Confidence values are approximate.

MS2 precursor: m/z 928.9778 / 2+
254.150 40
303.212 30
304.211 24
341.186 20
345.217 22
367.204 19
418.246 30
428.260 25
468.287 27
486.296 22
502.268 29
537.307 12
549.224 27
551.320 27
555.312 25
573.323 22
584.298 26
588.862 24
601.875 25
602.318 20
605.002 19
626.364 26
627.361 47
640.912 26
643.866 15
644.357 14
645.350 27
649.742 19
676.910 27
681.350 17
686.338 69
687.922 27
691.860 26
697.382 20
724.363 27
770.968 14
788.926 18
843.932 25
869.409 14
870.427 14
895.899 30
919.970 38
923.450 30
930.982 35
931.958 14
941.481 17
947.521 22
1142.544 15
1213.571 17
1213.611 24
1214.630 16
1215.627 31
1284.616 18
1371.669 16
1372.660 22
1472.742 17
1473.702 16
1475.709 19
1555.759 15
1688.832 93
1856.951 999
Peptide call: GITITSAATTAFW(+3.99)NDKR (moderate)
Explained peaks: b3-H2O 254.150, y2 303.212, y3 418.246, b5-H2O 468.287, b5 486.296, b6-H2O 555.312, b6 573.323, b7 644.357, y12++ 686.338, b8-H2O 697.382, y15++ 843.932, p-H2O++ 919.970, y7-NH3 923.450, y9 1142.544, y10 1213.611, y11 1284.616, y12 1371.669, y13 1472.742, p 1856.951

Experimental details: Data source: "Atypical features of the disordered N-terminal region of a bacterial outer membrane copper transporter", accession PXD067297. Sample origin: Caulobacter vibrioides NA1000. Sample details: strain: NA1000; medium: PYE. Protein cleavage by trypsin. MS/MS acquired on timsTOF Pro.